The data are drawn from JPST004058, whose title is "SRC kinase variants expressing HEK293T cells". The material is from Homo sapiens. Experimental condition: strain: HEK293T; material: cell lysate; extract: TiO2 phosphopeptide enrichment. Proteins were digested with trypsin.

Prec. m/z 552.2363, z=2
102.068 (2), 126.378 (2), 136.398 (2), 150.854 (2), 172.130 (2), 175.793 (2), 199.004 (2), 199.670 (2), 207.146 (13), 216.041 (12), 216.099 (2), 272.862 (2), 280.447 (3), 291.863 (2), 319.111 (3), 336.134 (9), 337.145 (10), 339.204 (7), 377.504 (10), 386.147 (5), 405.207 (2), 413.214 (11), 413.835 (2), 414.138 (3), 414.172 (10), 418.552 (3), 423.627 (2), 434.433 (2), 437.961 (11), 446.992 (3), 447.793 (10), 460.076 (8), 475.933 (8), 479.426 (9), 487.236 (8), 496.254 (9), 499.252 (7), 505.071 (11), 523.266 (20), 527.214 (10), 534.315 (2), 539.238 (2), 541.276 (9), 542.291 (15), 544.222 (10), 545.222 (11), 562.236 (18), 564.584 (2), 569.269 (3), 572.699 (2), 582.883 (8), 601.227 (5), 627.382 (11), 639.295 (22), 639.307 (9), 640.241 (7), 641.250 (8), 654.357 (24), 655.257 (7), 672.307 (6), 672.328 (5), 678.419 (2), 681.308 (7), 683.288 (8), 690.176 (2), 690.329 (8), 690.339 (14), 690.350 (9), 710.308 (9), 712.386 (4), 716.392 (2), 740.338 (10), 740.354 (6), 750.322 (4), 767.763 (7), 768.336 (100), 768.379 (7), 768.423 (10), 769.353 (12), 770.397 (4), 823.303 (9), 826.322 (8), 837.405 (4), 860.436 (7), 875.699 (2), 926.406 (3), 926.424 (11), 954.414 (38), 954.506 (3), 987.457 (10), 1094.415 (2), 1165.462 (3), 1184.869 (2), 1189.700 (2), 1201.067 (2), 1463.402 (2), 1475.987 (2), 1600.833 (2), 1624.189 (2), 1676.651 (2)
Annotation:
* 336.134 = y2
* 562.236 = y4
* 690.329 = y5
* 860.436 = y7
* 414.138 = b3
* 639.295 = b5
* 768.336 = b6
* 954.414 = b7
* 544.222 = y4-H2O
* 750.322 = b6-H2O
* 216.041 = a1
* 386.147 = a3
* 740.338 = a6
* 926.424 = a7
* 541.276 = internal-KPEW
Call: Y(ph)GIKPEWM (prob. 99%)
Modified residues: phosphorylation on Y1
Elemental formula: C49H71N10O15PS
Matched intensity: 34%
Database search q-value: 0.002
Observed mass: 1102.458 Da
Peptide ends: one end was not made by the enzyme
Residues the ladder does not order: G2-I3